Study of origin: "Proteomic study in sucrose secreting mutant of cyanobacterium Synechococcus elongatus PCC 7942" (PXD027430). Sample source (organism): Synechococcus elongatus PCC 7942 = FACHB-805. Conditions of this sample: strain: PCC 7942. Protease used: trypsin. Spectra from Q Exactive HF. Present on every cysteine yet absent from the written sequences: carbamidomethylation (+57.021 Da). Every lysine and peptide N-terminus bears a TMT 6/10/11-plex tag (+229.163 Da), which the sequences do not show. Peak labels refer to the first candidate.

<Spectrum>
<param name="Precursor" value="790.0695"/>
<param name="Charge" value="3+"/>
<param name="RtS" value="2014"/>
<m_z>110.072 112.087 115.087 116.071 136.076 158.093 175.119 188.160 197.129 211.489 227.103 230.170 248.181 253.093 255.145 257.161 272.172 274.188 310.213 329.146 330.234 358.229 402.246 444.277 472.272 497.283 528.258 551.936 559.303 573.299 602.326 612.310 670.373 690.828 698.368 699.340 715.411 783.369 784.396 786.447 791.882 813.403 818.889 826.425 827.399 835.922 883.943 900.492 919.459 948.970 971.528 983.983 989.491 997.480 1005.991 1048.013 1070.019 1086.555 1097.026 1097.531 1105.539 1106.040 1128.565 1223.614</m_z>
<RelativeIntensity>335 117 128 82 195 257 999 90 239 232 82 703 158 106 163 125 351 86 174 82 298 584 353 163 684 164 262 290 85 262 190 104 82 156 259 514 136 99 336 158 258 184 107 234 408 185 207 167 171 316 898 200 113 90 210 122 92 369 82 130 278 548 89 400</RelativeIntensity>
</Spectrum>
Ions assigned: 175.119 [y1], 274.188 [y2], 402.246 [y3], 602.326 [y5], 715.411 [y6], 786.447 [y7], 900.492 [y8], 971.528 [y9], 1086.555 [y10], 1223.614 [y11], 612.310 [y11²⁺], 835.922 [y14²⁺], 948.970 [y16²⁺], 1005.991 [y17²⁺], 358.229 [b1], 472.272 [b2], 698.368 [b4], 826.425 [b5], 989.491 [b6], 573.299 [b7²⁺], 699.340 [b9²⁺], 791.882 [b11²⁺], 827.399 [b12²⁺], 883.943 [b13²⁺], 919.459 [b14²⁺], 983.983 [b15²⁺], 1048.013 [b16²⁺], 158.093 [y1-NH3], 257.161 [y2-NH3], 997.480 [y17-NH3²⁺], 1128.565 [b7-NH3], 690.828 [b9-NH3²⁺], 783.369 [b11-NH3²⁺], 818.889 [b12-NH3²⁺], 330.234 [a1], 444.277 [a2], 670.373 [a4], 784.396 [precursor-NH3³⁺], 227.103 [int PE], 253.093 [int HD], 329.146 [int AEQ], 110.072 [immonium H], 112.087 [immonium R-NH3], 136.076 [immonium Y], 230.170 [whole tag]
Proposed sequence: QNPEQYRHDANAIAEQVR [almost certain]
Calculated monoisotopic mass: 2367.1883 Da
Precursor mass error: -0.7 ppm
Matched intensity: 76%
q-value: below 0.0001
Source protein: Protein Thf1 (thf1, Q31MY4)